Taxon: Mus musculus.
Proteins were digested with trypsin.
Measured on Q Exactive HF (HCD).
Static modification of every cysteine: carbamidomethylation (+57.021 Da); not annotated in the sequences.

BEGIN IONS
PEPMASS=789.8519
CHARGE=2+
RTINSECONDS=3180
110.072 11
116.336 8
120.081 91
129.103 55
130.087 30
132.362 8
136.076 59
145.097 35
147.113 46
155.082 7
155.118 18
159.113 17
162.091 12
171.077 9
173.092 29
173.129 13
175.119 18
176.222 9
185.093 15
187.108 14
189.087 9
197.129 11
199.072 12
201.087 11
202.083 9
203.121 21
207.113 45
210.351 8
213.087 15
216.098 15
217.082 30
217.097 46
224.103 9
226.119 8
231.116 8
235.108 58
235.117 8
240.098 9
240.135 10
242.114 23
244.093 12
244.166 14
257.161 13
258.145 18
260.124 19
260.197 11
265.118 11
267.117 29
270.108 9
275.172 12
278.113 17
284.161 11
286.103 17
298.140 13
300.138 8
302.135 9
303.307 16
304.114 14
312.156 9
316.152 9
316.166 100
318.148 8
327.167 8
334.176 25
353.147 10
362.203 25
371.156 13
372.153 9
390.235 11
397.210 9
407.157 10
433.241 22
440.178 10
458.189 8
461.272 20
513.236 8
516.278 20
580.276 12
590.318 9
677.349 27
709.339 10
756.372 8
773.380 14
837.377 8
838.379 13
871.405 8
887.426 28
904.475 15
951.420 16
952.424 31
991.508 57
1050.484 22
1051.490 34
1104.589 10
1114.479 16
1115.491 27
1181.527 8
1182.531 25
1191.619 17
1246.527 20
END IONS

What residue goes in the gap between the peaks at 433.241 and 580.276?
Delta = 147.035; match: methionine (M) with oxidation (residue mass 147.035).

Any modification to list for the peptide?
Yes, specifically oxidation on M9.

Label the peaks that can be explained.
y1+ +K 147.11 | y2+ +Q 275.17 | y3+ +S 362.20 | y4+ +A 433.24 | y5+ +M[Oxidation] 580.28 | y7+ +EQ 837.38 | y8+ +N 951.42 | y9+ +Y 1114.48 | b2+ +FS 235.11 | b3+ +V 334.18 | y1-H2O+ 129.10 | y1-NH3+ 130.09 | y2-H2O+ 257.16 | y2-NH3+ 258.15 | y5-CH4SO+ 516.28 | y7-CH4SO+ 773.38 | y8-CH4SO+ 887.43 | y9-CH4SO+ 1050.48 | y10-CH4SO+ 1181.53 | b2-H2O+ 217.10 | b3-H2O+ 316.17 | a2+ 207.11 | int(SVM-H2O) 300.14 | int(SVM) 318.15 | int(NEQ) 372.15 | int(YNE) 407.16 | imm(F) 120.08 | imm(Y) 136.08

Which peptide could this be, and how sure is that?
1. FSVMYNEQM[Oxidation]ASQK (0.99)

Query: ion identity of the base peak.
Peak m/z 316.166 -> b3-H2O+: the first 3 residues (FSV), charge 1+ after loss of water.

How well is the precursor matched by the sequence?
The calculated m/z is 789.8500, so the error is +2.4 ppm.

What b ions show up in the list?
b2 and b3.

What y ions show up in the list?
y1, y2, y3, y4, y5, y7, y8 and y9.